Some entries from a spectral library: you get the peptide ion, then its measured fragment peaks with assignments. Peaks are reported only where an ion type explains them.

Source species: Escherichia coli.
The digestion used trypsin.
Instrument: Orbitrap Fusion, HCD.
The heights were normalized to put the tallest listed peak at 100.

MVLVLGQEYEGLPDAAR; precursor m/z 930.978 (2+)
175.119 / 22 <y1>,
185.164 / 14 <internal VL-CO>,
203.121 / 35 <a2>,
213.159 / 20 <internal VL>,
231.116 / 69 <b2>,
246.155 / 6 <y2>,
312.228 / 10 <internal VLV>,
317.193 / 31 <y3>,
326.243 / 6 <internal LVL>,
344.200 / 100 <b3>,
415.273 / 15 <a4>,
443.268 / 29 <b4>,
512.247 / 5 <y5-NH3>,
529.273 / 53 <y5>,
642.358 / 6 <y6>,
699.377 / 26 <y7>,
828.420 / 13 <y8>,
991.479 / 31 <y9>,
1120.525 / 18 <y10>,
1248.583 / 10 <y11>,
1249.585 / 12 <y11 isotope>,
1288.586 / 5 <y12-NH3>,
1289.584 / 6 <y12-NH3 isotope>,
1305.604 / 58 <y12>,
1306.606 / 58 <y12 isotope>,
1307.610 / 69 <y12 2nd isotope>,
1418.688 / 33 <y13>,
1419.691 / 36 <y13 isotope>,
1420.694 / 43 <y13 2nd isotope>,
1517.758 / 6 <y14>,
1518.758 / 8 <y14 isotope>,
1519.762 / 10 <y14 2nd isotope>
Chance of being right: 0.99

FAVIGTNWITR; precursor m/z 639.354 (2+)
120.081 / 55 <imm. F>,
175.119 / 8 <y1>,
191.117 / 38 <a2>,
219.112 / 100 <b2>,
318.181 / 30 <b3>,
371.239 / 17 <y3-H2O>,
790.419 / 8 <y6>,
847.439 / 44 <y7>,
960.522 / 27 <y8>,
1059.590 / 6 <y9>
Chance of being right: 0.99

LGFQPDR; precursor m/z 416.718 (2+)
101.071 / 14 <imm. Q>,
120.081 / 100 <imm. F>,
143.118 / 39 <a2>,
158.092 / 10 <y1-NH3>,
171.112 / 32 <b2>,
175.119 / 97 <y1>,
370.172 / 11 <y3-NH3>,
387.198 / 90 <y3>,
498.230 / 11 <y4-NH3>,
515.256 / 25 <y4>,
662.324 / 20 <y5>,
719.345 / 65 <y6>
Chance of being right: 0.99

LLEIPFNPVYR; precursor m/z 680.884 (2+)
120.081 / 18 <imm. F>,
136.075 / 12 <imm. Y>,
169.133 / 7 <internal PV-CO>,
175.119 / 11 <y1>,
197.128 / 10 <internal PV>,
199.180 / 100 <a2>,
215.139 / 12 <internal LE-CO>,
227.175 / 94 <b2>,
243.133 / 14 <internal LE>,
245.128 / 4 <internal PF>,
311.171 / 4 <internal NPV>,
328.222 / 4 <a3>,
356.218 / 54 <b3>,
359.171 / 6 <internal PFN>,
446.737 / 7 <y7^2>,
534.304 / 8 <y4>,
648.344 / 6 <y5>,
795.407 / 4 <y6>,
892.466 / 82 <y7>,
1005.547 / 7 <y8>,
1134.586 / 9 <y9>,
1135.590 / 9 <y9 isotope>,
1136.593 / 11 <y9 2nd isotope>
Chance of being right: 0.99